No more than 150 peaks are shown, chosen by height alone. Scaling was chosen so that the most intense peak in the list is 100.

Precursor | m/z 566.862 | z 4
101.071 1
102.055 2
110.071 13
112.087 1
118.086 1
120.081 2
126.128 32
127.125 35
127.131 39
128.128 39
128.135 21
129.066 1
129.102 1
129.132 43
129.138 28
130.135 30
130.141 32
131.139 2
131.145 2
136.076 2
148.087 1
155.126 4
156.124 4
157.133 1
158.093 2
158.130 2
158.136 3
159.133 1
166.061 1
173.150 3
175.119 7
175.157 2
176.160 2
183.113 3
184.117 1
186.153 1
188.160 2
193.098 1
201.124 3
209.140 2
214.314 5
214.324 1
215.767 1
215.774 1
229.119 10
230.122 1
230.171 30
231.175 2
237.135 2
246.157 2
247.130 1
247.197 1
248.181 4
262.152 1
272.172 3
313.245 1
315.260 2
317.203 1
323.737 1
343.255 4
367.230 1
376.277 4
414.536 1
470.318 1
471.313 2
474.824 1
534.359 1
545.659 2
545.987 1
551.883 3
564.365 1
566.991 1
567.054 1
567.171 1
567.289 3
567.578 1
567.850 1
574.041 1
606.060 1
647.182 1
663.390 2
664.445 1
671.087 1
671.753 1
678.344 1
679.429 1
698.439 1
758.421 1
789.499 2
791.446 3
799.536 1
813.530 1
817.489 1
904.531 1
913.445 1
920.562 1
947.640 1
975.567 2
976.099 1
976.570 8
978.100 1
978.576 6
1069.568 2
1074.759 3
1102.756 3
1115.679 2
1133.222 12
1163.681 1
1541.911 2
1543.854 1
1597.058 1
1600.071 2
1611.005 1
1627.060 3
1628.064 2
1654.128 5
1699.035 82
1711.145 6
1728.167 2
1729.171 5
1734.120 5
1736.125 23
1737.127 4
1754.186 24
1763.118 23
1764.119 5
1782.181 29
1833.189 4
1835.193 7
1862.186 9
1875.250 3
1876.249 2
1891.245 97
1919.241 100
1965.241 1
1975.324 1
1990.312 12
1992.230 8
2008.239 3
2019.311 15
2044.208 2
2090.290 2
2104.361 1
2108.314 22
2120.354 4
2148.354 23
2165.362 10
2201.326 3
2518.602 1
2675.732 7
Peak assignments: 118.086 is y(1); 247.130 is y(2); 317.203 is b(1); 1102.756 is b(4); 551.883 is b(4)(2+); 1654.128 is b(7); 1711.145 is b(8); 1782.181 is b(9); 1919.241 is b(10); 229.119 is y(2)-H2O; 1074.759 is a(4); 1754.186 is a(9); 1891.245 is a(10); 817.489 is int. PPK[TMT6plex]GAH; 102.055 is immonium E; 110.071 is immonium H; 230.171 is whole tag; 126.128 is reporter; 127.125 is reporter; 127.131 is reporter; 128.128 is reporter; 128.135 is reporter; 129.132 is reporter; 129.138 is reporter; 130.135 is reporter; 130.141 is reporter; 131.139 is reporter; 131.145 is reporter; 230.122 is y(2)-H2O isotope; 231.175 is whole tag isotope
Interpretation: [TMT6plex]-SK[TMT6plex]AK[TMT6plex]PPK[TMT6plex]GAHVEV (90%)
Mods: a TMT 6/10/11-plex tag on the N-terminus, a TMT 6/10/11-plex tag on K2, a TMT 6/10/11-plex tag on K4 and a TMT 6/10/11-plex tag on K7 | Elemental formula: C92[13C]16H182N22[15N]4O25 | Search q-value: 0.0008 | Species: Homo sapiens | Order not shown by the fragments: K2-K4, P5-K7

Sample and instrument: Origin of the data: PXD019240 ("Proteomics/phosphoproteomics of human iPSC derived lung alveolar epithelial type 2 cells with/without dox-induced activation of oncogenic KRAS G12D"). The sample under study is from Homo sapiens. Recorded for this sample: strain: iPSC line with NKX2-1 GFP and SFTPC tdTomato reporters; material: iPSC-derived alveolar epithelial type 2 cells; genotype: doxycycline-inducible KRAS G12D in AAVS1; extract: whole proteome; tmt mix: doxycycline vs vehicle. The protease used was trypsin. Instrument: Q Exactive HF-X. Fragment peaks have been charge-reduced to 1+ wherever their charge could be determined.